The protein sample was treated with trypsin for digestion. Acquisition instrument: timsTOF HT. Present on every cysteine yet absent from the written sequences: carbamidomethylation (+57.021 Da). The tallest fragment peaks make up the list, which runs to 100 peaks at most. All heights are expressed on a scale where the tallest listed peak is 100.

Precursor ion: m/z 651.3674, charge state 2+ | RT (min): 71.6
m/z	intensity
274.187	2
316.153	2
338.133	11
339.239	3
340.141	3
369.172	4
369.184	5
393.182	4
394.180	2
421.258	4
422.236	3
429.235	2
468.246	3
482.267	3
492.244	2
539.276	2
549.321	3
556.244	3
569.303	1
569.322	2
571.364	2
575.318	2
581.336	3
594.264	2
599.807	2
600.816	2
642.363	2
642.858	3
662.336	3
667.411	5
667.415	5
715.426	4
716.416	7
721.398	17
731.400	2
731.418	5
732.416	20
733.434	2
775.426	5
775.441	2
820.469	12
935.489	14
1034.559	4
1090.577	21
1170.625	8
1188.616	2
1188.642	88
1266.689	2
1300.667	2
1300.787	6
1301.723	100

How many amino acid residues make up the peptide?
Residue count: 12.

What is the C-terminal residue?
R = arginine.

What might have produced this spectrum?
LPGVDVATQFVR (almost certain, 99%)

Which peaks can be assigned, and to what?
- 274.19: y2 +VR
- 421.26: y3 +F
- 549.32: y4 +Q
- 721.40: y6 +AT
- 820.47: y7 +V
- 935.49: y8 +D
- 468.25: y8++
- 1034.56: y9 +V
- 1188.64: y11 +PG
- 482.27: b5
- 581.34: b6 +V
- 1170.63: y11-H2O
- 642.36: p-H2O++
- 642.86: p-NH3++
- 1301.72: p